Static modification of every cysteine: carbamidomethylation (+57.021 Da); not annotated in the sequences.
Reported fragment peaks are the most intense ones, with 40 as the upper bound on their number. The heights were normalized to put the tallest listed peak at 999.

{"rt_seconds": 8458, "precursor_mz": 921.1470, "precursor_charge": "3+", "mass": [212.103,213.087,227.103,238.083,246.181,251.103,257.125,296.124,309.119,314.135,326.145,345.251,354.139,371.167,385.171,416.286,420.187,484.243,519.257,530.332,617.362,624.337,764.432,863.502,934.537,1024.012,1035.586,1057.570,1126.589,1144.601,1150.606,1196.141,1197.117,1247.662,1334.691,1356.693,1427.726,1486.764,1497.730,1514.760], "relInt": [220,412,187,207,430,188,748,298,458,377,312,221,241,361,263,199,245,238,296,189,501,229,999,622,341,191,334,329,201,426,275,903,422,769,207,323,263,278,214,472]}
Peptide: ANANPEELRLTFASPDTAVFSNAVVK (confidence 0.99)
PTMs: none | Formula: C122H193N33O40 | Calculated monoisotopic mass: 2760.4083 Da | Mass error: +3.9 ppm | Bonds covered: 15 of 25
Ion assignments: 212.103 int NP | 213.087 int PD | 227.103 int PE | 246.181 y2 | 257.125 b3 | 296.124 int PDT-H2O | 314.135 int PDT | 345.251 y3 | 354.139 b4-NH3 | 371.167 b4 | 385.171 int PDTA | 416.286 y4 | 420.187 int FSNA | 484.243 int PDTAV | 530.332 y5 | 617.362 y6 | 624.337 y12++ | 764.432 y7 | 863.502 y8 | 934.537 y9 | 1035.586 y10 | 1150.606 y11 | 1196.141 y22++ | 1247.662 y12 | 1334.691 y13 | 1356.693 b12 | 1427.726 b13 | 1486.764 a14 | 1497.730 b14-NH3 | 1514.760 b14

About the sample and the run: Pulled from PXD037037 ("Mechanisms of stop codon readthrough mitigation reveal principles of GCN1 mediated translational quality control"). Organisms in this study: Caenorhabditis elegans and Homo sapiens. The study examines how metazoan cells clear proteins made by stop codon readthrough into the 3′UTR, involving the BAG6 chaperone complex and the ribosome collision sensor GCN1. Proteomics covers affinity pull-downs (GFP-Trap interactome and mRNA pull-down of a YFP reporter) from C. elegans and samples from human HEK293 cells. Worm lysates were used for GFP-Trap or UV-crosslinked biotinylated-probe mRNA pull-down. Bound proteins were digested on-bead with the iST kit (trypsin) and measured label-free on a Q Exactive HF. The proteins underwent trypsin digestion. Note that the data were acquired on Q Exactive HF with HCD fragmentation.